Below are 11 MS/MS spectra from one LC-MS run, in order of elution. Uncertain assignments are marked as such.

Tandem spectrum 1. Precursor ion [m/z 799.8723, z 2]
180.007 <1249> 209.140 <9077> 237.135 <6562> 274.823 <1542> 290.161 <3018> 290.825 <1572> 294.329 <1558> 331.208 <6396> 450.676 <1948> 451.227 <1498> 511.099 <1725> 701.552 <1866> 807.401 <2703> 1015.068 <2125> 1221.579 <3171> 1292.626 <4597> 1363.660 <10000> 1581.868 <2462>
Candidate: no peptide assigned

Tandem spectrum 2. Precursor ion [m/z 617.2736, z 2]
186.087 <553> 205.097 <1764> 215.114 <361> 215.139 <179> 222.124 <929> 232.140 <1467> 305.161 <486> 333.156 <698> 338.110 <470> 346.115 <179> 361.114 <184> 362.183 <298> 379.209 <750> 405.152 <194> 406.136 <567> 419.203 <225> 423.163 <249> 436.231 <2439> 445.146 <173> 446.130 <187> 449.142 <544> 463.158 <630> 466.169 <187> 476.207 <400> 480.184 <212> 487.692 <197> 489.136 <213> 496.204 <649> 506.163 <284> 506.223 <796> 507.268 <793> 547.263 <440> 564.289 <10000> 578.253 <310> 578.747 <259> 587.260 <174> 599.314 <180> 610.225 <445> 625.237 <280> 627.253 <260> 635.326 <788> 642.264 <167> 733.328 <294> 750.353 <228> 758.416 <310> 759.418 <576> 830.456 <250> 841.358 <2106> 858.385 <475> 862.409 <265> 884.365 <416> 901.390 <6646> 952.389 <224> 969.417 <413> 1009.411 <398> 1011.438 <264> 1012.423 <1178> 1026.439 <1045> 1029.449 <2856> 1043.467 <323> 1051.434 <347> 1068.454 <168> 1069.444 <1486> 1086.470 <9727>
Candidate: no confident match

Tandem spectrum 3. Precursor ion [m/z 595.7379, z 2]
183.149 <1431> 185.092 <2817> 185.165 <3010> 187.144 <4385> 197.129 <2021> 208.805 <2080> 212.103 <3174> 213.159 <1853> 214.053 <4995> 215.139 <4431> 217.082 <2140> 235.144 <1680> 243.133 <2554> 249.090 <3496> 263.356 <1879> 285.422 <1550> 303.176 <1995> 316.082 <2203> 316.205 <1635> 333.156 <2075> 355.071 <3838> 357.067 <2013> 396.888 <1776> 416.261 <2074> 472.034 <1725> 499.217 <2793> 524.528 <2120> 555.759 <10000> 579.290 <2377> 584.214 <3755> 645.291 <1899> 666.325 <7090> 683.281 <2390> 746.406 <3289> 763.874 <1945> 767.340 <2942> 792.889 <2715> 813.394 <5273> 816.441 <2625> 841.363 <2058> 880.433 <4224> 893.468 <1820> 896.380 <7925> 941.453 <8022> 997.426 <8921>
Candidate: none found

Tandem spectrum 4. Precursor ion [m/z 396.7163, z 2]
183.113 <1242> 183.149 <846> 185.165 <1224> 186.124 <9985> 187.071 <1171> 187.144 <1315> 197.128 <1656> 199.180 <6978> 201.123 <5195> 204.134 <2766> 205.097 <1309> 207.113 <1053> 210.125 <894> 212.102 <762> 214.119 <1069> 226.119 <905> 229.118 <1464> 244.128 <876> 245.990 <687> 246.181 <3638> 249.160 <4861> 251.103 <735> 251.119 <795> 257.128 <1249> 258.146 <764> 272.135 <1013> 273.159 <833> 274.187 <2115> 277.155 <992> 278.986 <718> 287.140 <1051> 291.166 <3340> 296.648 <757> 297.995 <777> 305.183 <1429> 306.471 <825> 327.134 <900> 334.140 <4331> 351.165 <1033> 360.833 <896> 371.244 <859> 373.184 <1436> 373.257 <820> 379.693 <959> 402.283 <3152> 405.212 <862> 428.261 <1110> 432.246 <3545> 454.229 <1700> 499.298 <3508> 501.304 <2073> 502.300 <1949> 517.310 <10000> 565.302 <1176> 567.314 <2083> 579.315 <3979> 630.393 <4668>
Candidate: not identified

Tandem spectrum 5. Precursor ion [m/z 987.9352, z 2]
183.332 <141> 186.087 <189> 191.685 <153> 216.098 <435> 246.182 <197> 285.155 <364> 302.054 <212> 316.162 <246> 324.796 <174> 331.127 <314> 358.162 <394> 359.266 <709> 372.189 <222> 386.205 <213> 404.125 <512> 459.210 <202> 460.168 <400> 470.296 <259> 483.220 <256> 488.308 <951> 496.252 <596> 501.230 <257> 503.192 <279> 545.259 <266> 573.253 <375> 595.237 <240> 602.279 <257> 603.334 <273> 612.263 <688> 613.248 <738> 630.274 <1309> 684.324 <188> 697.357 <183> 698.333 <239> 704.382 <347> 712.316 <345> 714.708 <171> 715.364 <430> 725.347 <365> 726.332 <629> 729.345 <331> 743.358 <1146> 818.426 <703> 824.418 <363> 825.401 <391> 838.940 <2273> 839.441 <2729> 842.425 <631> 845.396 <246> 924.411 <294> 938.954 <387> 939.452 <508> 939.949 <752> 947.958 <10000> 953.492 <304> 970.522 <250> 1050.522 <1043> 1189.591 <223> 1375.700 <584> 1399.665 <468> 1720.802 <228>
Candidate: not identified

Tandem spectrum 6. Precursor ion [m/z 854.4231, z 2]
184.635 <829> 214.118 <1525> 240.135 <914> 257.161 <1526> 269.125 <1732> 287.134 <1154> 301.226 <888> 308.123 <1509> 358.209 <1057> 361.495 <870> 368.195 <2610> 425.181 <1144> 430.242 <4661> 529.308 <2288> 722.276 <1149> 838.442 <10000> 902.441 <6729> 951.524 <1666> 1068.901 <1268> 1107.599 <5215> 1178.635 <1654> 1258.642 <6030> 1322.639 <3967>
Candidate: unknown

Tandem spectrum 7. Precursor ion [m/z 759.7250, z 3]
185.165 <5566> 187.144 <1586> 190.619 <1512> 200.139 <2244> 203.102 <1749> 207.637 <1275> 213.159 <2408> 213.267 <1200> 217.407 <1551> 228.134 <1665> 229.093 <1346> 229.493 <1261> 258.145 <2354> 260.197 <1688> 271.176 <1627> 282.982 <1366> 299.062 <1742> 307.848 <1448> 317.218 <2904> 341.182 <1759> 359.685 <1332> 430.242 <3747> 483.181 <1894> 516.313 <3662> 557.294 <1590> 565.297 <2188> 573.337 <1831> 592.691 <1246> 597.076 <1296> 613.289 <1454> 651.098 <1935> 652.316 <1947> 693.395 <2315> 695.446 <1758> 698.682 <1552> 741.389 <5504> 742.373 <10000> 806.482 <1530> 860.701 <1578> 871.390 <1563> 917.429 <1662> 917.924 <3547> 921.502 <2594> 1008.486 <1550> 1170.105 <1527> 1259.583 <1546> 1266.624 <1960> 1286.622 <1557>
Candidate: IAKENNLEVTDEDIKAFAEK 90%
What each peak is:
y5+ 565.30
y6+ 693.40
y7+ 806.48
y8+ 921.50
y11+ 1266.62
y2-H2O+ 258.15

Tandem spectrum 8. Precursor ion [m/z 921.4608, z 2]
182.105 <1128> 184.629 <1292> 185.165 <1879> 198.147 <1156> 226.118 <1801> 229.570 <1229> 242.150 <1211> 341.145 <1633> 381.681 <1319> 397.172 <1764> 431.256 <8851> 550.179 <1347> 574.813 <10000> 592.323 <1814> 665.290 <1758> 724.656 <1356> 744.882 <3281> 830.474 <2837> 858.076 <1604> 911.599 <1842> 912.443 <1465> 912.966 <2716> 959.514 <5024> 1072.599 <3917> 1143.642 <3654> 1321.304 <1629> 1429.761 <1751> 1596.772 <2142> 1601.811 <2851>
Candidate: [Gln->pyro-Glu]-QEIPQDTADRIFQAAR 90%
What each peak is:
y5+ 592.32
y10++ 574.81
y13++ 744.88
b14+ 1596.77
y8-NH3+ 959.51
p-H2O++ 912.44
int. PQD 341.15

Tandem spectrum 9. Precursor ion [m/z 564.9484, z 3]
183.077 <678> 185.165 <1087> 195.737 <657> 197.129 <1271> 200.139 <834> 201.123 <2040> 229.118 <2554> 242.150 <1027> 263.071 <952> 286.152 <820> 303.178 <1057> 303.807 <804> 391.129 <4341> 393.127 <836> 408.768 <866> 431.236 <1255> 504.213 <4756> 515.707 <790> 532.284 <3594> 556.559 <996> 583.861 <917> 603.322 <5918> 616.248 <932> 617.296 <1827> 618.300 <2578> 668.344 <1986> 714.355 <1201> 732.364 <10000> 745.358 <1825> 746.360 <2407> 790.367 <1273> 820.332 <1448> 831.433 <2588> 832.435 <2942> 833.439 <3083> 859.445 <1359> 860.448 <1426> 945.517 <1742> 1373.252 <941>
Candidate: not identified
Seems to contain ions of: M[Oxidation]DQLIQLVEATQQR (3+), giving b2+ 263.07, y2+ 303.18, b3+ 391.13, y3+ 431.24, b4+ 504.21, y4+ 532.28, y5+ 603.32, b5+ 617.30, y6+ 732.36, b6+ 745.36, y7+ 831.43

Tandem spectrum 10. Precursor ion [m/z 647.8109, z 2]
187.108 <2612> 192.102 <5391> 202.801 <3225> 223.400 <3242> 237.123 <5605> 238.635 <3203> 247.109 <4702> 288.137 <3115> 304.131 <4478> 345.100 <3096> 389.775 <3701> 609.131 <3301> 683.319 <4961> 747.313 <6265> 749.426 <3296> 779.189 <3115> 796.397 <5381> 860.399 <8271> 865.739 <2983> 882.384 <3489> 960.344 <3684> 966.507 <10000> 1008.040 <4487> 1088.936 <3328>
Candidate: YTGILDYFM[Oxidation]R 60%; or none of these 40%
What each peak is:
y5+ 747.31
y6+ 860.40
y5-CH4SO+ 683.32
y6-CH4SO+ 796.40
y8-CH4SO+ 966.51
b2-H2O+ 247.11
b3-H2O+ 304.13
a2+ 237.12

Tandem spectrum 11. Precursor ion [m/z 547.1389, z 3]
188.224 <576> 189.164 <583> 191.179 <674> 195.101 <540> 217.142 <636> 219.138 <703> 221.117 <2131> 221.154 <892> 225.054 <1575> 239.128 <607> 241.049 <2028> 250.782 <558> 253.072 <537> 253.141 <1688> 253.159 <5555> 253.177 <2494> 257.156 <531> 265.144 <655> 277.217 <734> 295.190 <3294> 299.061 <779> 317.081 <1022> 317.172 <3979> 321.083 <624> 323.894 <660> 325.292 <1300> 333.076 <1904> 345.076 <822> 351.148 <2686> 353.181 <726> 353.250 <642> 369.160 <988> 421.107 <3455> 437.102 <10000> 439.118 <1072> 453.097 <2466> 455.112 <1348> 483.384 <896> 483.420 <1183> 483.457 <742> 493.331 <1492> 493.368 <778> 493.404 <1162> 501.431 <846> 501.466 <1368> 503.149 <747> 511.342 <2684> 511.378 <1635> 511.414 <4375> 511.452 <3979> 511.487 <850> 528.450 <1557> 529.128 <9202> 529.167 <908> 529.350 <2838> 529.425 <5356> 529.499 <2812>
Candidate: unidentified

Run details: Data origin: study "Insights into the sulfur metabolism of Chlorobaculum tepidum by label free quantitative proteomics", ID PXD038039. Material from Chlorobaculum tepidum TLS was analysed. Enzyme used for proteolysis: trypsin. Acquired with HCD fragmentation.